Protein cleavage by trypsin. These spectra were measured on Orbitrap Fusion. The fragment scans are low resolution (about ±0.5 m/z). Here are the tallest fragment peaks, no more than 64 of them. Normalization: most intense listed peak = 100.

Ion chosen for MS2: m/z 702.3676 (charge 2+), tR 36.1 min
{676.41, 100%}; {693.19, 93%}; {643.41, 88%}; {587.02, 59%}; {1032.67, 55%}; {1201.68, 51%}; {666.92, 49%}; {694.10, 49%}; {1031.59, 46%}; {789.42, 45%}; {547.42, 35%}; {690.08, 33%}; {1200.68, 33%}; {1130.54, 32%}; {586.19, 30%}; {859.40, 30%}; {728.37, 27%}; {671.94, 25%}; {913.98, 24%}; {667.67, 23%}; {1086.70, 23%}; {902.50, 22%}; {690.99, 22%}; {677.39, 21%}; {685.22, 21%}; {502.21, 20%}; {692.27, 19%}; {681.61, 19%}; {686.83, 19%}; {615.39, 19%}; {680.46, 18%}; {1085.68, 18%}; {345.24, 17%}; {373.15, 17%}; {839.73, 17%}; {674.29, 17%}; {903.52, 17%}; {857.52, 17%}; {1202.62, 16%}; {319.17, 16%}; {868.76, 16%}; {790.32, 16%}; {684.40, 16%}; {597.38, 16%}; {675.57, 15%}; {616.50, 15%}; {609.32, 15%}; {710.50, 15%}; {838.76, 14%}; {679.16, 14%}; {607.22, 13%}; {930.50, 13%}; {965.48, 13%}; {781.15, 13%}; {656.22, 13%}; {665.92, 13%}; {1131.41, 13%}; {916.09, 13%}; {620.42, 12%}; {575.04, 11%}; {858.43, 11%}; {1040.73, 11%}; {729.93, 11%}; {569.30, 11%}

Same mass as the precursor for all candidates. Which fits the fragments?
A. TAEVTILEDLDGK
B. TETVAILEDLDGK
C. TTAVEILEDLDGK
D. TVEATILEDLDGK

Select C (TTAVEILEDLDGK). Matched b and y ions by option: 12 for A, 12 for B, 15 for C and 11 for D.

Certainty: very high
Fragment assignments: y3 = 319.17, y5 = 547.42, y6 = 676.41, y7 = 789.42, y8 = 902.50, y9 = 1031.59, y10 = 1130.54, y11 = 1201.68, b4 = 373.15, b5 = 502.21, b6 = 615.39, b7 = 728.37, b8 = 857.52, b10 = 1085.68, b11 = 1200.68, b6-H2O = 597.38, b7-H2O = 710.50, a4 = 345.24, precursor-H2O 2+ = 693.19, y6 13C = 677.39, y7 13C = 790.32, b8 13C = 858.43, y10 13C = 1131.41, y11 13C = 1202.62